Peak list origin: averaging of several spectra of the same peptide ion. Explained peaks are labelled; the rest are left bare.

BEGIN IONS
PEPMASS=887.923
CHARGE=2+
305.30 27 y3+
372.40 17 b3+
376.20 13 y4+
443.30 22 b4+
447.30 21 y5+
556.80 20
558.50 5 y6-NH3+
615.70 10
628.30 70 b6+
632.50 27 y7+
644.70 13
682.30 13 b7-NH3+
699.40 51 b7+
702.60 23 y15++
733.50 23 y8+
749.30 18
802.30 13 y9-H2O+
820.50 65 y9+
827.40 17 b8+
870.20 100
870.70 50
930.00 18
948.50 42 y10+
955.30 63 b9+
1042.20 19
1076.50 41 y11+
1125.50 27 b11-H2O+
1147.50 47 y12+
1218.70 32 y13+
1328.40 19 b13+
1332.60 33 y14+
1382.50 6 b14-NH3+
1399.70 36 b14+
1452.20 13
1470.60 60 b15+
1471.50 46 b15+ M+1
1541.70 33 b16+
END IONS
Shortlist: {"Q[Gln->pyro-Glu]M[Oxidation]IANAAQQSTGQAAASK": "99%"}
PTMs: cyclisation to pyroglutamate on Q1 and oxidation on M2
Formula: C71H119N23O28S
Monoisotopic mass: 1773.8316 Da
Matched intensity: 77%
Protein: Mitochondrial import inner membrane translocase subunit tim16 (pam16, Q9C1W5)
Position in protein: 28-45
Taxon: Schizosaccharomyces pombe
Order not fixed by the main ion series: Q1-I3, G12-Q13, S17-K18

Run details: This one is from Schizosaccharomyces pombe. Note that fragmentation was by CID. Fragment m/z values are accurate only to about 0.5.